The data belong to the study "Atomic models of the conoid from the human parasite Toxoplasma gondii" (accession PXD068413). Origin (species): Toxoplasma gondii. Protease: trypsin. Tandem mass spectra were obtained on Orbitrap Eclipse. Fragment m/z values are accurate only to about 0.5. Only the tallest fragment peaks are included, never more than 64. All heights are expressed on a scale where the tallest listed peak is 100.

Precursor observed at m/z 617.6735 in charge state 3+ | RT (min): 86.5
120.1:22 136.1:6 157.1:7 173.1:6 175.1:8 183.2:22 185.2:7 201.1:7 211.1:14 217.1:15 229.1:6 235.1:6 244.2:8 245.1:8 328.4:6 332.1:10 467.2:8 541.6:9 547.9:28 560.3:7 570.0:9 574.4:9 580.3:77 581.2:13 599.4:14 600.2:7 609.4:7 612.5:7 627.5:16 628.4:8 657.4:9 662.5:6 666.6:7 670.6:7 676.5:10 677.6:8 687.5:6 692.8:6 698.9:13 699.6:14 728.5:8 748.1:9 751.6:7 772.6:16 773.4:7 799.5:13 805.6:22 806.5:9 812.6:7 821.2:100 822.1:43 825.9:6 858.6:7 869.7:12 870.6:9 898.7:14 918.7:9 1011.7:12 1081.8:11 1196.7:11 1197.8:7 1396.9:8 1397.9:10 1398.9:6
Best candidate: LPPFSIDYIELRYPK (99%)
Modified residues: none
Elemental formula: C90H135N19O23
Bond coverage: 10 of 14
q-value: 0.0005
Protein: Serine aminopeptidase S33 domain-containing protein (TGME49_286580, S8F5C0)
Location: 42-56
Protein's organism: Toxoplasma gondii
Neutral mass: 1849.999 Da
Residues whose order the peaks leave open: S5-I6, L11-Y13, P14-K15
Fragment matches:
m/z 244.2: y(2)
m/z 676.5: y(5)
m/z 805.6: y(6)
m/z 918.7: y(7)
m/z 1081.8: y(8)
m/z 541.6: y(8)++
m/z 1196.7: y(9)
m/z 1396.9: y(11)
m/z 698.9: y(11)++
m/z 772.6: y(12)++
m/z 821.2: y(13)++
m/z 547.9: y(13)+++
m/z 869.7: y(14)++
m/z 580.3: y(14)+++
m/z 211.1: b(2)
m/z 467.2: b(8)++
m/z 183.2: a(2)
m/z 627.5: a(6)
m/z 120.1: Imm-F
m/z 136.1: Imm-Y
m/z 806.5: y(6) isotope
m/z 1197.8: y(9) isotope